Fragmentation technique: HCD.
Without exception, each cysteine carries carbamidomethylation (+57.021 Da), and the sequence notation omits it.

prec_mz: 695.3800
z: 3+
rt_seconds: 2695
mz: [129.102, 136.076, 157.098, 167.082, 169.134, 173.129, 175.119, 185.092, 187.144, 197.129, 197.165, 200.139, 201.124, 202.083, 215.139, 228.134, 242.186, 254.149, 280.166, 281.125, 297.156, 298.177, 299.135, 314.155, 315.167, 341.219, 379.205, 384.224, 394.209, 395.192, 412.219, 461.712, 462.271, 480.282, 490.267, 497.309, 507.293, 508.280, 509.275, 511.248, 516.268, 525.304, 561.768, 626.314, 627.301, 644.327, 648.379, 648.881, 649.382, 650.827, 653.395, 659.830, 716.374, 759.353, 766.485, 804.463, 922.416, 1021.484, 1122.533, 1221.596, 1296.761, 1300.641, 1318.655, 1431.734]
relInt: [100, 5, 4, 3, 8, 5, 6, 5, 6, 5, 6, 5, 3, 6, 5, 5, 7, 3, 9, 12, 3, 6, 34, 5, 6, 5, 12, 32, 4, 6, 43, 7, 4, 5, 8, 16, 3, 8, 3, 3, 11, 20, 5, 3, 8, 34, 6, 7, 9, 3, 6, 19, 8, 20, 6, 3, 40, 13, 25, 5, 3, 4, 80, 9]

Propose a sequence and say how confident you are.
1. IKPSNILPVTVYDQHGFR, probability 99%

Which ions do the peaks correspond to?
136.076 (immonium Y) | 157.098 (internal PS-CO) | 167.082 (internal PS-H2O) | 169.134 (internal PV-CO) | 173.129 (internal VT-CO) | 175.119 (y(1)) | 185.092 (internal PS) | 197.129 (internal PV) | 200.139 (internal NI-CO) | 201.124 (internal VT) | 202.083 (internal SN) | 228.134 (internal NI) | 242.186 (b(2)) | 280.166 (internal PVT-H2O) | 281.125 (internal PSN-H2O) | 297.156 (internal SNI-H2O) | 298.177 (internal PVT) | 299.135 (internal PSN) | 314.155 (y(5)-NH3++) | 315.167 (internal SNI) | 341.219 (internal NIL) | 379.205 (y(3)) | 412.219 (internal PSNI) | 461.712 (y(7)++) | 511.248 (y(8)++) | 516.268 (y(4)) | 525.304 (internal PSNIL) | 561.768 (y(9)++) | 627.301 (y(5)-NH3) | 644.327 (y(5)) | 650.827 (y(11)-H2O++) | 653.395 (b(6)) | 659.830 (y(11)++) | 716.374 (y(12)++) | 759.353 (y(6)) | 766.485 (b(7)) | 922.416 (y(7)) | 1021.484 (y(8)) | 1122.533 (y(9)) | 1221.596 (y(10)) | 1300.641 (y(11)-H2O) | 1318.655 (y(11)) | 1431.734 (y(12))